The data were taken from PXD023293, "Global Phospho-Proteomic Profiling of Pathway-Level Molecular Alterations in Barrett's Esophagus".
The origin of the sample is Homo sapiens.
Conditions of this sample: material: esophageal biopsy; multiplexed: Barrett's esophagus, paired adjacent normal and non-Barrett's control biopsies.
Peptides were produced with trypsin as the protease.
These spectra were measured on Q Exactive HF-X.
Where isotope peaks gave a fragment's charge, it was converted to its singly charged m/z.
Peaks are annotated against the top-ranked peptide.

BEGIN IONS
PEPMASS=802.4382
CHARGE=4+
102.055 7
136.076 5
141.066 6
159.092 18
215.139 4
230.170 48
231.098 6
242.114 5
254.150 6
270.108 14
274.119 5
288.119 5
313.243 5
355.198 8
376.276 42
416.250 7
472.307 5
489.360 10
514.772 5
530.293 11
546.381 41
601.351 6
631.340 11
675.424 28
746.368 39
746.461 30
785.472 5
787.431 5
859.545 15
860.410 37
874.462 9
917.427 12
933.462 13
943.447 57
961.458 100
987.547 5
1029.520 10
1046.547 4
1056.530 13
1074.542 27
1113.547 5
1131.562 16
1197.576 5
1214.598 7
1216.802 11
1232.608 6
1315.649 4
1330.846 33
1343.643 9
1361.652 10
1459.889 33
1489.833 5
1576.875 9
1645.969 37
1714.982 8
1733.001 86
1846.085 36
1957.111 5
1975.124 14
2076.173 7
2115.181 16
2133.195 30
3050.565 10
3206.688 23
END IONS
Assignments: 102.055 E immonium; 159.092 W immonium; 215.139 int TL; 230.170 intact tag; 231.098 int TE; 270.108 int GTE-H2O; 274.119 int SW; 288.119 int GTE; 376.276 y1; 416.250 b1; 472.307 int NK(+229.16); 489.360 y2; 530.293 b2; 546.381 y3; 601.351 int ENK(+229.16); 631.340 b3; 675.424 y4; 746.368 b4; 746.461 y5; 787.431 int WENK(+229.16); 859.545 y6; 860.410 b5; 933.462 a6; 943.447 b6-H2O; 961.458 b6; 1046.547 a7; 1056.530 b7-H2O; 1074.542 b7; 1113.547 b8-H2O; 1131.562 b8; 1214.598 b9-H2O; 1216.802 y7; 1232.608 b9; 1330.846 y8; 1343.643 b10-H2O; 1361.652 b10; 1459.889 y9; 1645.969 y10; 1714.982 y11-H2O; 1733.001 y11; 1846.085 y12; 1957.111 y13-H2O; 1975.124 y13; 2076.173 y14; 2115.181 y15-H2O; 2133.195 y15
Candidate peptides: {"(+229.16)-WNTDNTLGTEISWENK(+229.16)LAEGLK(+229.16)": "99%"}
Chemical formula: C135[13C]12H231N32[15N]3O44; Matched intensity: 88%; Backbone bonds with an ion: 21 of 21; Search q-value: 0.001